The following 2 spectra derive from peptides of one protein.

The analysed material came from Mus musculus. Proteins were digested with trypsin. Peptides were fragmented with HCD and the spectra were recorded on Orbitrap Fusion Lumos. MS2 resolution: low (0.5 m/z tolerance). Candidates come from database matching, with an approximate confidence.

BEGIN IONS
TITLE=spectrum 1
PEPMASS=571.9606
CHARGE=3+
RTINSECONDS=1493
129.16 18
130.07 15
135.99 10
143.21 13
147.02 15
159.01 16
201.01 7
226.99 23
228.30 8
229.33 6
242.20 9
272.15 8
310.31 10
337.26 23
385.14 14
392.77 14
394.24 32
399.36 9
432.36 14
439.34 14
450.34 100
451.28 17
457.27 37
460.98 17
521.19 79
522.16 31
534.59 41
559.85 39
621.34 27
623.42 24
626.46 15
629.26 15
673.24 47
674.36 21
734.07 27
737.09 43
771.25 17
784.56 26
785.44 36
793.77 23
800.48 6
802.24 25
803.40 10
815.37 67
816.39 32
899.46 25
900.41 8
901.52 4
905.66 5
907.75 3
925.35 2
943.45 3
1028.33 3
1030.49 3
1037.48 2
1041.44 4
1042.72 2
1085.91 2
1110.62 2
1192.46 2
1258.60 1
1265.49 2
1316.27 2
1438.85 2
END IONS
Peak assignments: 272.15 is y2 +PR | 457.27 is y4 +GK | 673.24 is y6 +SE | 337.26 is y6^2 | 802.24 is y7 +E | 899.46 is y8 +P | 450.34 is y8^2 | 793.77 is y14^2 | 129.16 is b2 +GA | 815.37 is b8 | 1041.44 is b10 +PE | 521.19 is b10^2 | 439.34 is y4-H2O | 399.36 is b8-H2O^2 | 1110.62 is b11-H2O | 629.26 is b7 or b12^2 | 784.56 is y14-H2O^2 or y7-H2O | 159.01 is imm. W | 674.36 is y6 isotope | 803.40 is y7 isotope | 816.39 is b8 isotope | 900.41 is y8 isotope
Putative peptide: GAGSRLSWPESEGKPR - almost certain, 99%

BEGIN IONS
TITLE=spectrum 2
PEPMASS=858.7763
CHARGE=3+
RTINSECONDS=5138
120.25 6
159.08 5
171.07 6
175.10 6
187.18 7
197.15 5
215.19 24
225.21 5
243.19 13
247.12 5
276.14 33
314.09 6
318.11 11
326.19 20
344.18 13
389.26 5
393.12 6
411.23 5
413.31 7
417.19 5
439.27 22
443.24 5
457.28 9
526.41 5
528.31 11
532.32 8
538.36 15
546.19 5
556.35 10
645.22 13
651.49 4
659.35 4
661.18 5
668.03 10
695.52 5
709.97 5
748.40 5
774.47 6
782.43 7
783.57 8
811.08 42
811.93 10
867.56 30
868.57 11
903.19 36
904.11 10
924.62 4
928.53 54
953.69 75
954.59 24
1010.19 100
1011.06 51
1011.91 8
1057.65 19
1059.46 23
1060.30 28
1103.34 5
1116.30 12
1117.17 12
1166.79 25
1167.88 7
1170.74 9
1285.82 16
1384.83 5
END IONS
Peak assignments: 175.10 is y1 +R | 276.14 is y2 +T | 668.03 is y11^2 | 782.43 is y13^2 +ND | 811.08 is y14^2 +G | 867.56 is y15^2 +I | 903.19 is y16^2 +A | 953.69 is y17^2 +T | 1010.19 is y18^2 +L | 1059.46 is y19^2 +V | 1116.30 is y20^2 +L | 1166.79 is y21^2 +T | 243.19 is b2 +EL | 344.18 is b3 +T | 457.28 is b4 +L | 556.35 is b5 +V | 225.21 is b2-H2O | 326.19 is b3-H2O | 439.27 is b4-H2O | 538.36 is b5-H2O | 651.49 is b6-H2O | 215.19 is a2 | 528.31 is a5 | 159.08 is imm. W
Putative peptide: ELTLVLTAIGNDTANRVWESDTR - almost certain, 99%

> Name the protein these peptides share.
Arf-GAP with GTPase, ANK repeat and PH domain-containing protein 2 (Agap2, Q3UHD9).

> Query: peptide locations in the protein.
GAGSRLSWPESEGKPR (205-220), ELTLVLTAIGNDTANRVWESDTR (988-1010).

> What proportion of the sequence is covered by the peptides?
39 of 1186 residues; coverage 3%.